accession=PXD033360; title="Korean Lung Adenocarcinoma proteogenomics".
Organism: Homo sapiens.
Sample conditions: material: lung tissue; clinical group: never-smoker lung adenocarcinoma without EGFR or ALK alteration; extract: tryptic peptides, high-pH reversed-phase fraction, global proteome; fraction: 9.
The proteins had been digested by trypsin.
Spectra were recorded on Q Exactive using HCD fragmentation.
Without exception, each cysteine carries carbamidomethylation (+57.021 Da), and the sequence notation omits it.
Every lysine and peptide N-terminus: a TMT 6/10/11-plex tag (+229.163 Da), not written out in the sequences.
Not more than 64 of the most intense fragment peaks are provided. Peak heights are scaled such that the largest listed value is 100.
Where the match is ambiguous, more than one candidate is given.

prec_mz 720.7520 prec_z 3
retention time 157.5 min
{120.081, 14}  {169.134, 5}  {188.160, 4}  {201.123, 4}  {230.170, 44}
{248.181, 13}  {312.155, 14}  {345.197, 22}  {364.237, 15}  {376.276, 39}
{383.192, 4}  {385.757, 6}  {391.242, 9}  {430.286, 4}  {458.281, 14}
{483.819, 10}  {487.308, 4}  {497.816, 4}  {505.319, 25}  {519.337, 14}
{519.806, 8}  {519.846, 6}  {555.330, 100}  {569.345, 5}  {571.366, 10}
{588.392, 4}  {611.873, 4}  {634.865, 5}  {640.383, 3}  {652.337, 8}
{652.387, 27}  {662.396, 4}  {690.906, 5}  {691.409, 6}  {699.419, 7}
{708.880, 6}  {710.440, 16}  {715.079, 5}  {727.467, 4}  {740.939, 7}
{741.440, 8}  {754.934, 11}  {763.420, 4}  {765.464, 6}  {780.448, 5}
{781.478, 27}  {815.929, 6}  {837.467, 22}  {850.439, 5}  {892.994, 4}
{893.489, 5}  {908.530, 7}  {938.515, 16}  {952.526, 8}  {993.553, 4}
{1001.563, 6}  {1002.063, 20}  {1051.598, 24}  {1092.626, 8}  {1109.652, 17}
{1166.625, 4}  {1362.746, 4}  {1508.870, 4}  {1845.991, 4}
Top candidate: DILRAPVDITGQFEK, confident, 99%
Calculated mass: 2159.2356 Da | Precursor mass error: -0.7 ppm | Protein match: Cysteine--tRNA ligase, cytoplasmic (CARS1, P49589) | Taxon: Homo sapiens | Order taken from the database: P6-V7
What each peak is: 555.330 (b8(2+)); 230.170 (tag ion); 376.276 (y1); 652.387 (y3); 781.478 (b5-17); 505.319 (y2); 1051.598 (y7); 837.467 (y5); 345.197 (b1); 1109.652 (b8); 938.515 (y6); 710.440 (b4-17); 364.237 (b4(2+)); 312.155 (int(PVD)); 120.081 (imm. F); 458.281 (b2); 754.934 (b12(2+)); 571.366 (b3); 391.242 (b5-17(2+)); 1092.626 (b8-17); 908.530 (y14(2+)); 708.880 (y11-17(2+)); 691.409 (b11(2+) 13C); 690.906 (b11(2+)); 715.079 (parent-17(3+)); 780.448 (y4); 893.489 (b14(2+) 13C); 1362.746 (y10); 497.816 (b7(2+)); 383.192 (int(APVD)); 611.873 (b9(2+)); 430.286 (a2); 487.308 (y2-18); 1166.625 (y8); 763.420 (y4-17); 727.467 (b4); 892.994 (b14(2+)); 662.396 (b10(2+)); 1508.870 (b12)